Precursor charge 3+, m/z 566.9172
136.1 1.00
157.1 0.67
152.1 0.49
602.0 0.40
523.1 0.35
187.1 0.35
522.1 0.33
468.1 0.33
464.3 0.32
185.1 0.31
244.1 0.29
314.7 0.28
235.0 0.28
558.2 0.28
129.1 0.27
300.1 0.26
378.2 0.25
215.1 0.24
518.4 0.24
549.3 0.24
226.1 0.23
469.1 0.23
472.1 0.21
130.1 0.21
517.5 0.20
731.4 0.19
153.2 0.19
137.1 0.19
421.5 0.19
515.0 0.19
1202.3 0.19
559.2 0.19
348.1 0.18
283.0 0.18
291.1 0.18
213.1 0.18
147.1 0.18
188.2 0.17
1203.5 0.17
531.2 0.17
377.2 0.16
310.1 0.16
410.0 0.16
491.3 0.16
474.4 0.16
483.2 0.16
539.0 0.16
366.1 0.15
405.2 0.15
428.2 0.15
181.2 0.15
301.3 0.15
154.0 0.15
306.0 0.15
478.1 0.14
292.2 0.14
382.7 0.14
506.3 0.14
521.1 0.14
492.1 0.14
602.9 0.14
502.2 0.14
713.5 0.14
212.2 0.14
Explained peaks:
147.1  y1
244.1  y2
731.4  y6
405.2  y10³⁺
185.1  b2
300.1  b3
549.3  b10²⁺
129.1  y1-H2O
226.1  y2-H2O
523.1  y9-H3PO4²⁺
558.2  y10-H3PO4²⁺
468.1  b5-H2O
157.1  a2
602.0  y5 or y11-H3PO4²⁺
Best match: ALDVSAS[Phospho]DEEMARPK [95%]; or ALDVS[Phospho]ASDEEMARPK [5%]
Modified residues: phosphorylation on S7
Formula: C66H112N19O29PS
Theoretical neutral mass: 1697.7332 Da
Error: -2.0 ppm
Stretches of unproven order: A1-L2, V4-S5, A6-E9, M11-R13

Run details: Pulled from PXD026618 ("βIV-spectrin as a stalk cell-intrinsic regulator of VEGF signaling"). Derived from Mus musculus. Conditions of this sample: material: endothelial cells; extract: phosphopeptide enrichment, TiO2. The spectra were recorded on Orbitrap Fusion Lumos. Fragment m/z values are accurate only to about 0.5.